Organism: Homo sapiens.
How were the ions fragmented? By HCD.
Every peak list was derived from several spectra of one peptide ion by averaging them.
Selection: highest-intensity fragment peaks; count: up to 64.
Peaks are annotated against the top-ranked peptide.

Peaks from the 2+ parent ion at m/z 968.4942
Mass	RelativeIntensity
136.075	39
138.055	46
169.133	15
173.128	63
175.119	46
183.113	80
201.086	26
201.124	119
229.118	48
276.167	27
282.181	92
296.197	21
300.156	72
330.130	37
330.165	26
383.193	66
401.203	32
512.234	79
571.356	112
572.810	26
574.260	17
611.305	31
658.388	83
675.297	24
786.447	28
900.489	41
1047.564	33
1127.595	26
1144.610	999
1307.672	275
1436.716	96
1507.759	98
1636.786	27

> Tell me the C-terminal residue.
Arginine, i.e. R.

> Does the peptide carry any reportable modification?
Negative.

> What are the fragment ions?
175.12 = y1 +R; 276.17 = y2 +T; 571.36 = y5 +PVV; 658.39 = y6 +S; 786.45 = y7 +Q; 900.49 = y8 +N; 1047.56 = y9 +F; 1144.61 = y10 +P; 572.81 = y10++; 1307.67 = y11 +Y; 1436.72 = y12 +E; 1507.76 = y13 +A; 1636.79 = y14 +E; 201.12 = b2 +VT; 183.11 = b2-H2O; 282.18 = b3-H2O; 611.31 = b6-H2O; 173.13 = a2; 201.09 = int. EA; 229.12 = int. VE; 296.20 = int. PVV; 300.16 = int. VEA; 330.13 = int. EAE; 330.17 = int. TVE; 401.20 = int. TVEA; 574.26 = int. PFNQS; 136.08 = imm(Y)

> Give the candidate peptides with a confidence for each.
VTVEAEYPFNQSPVVTR [secure]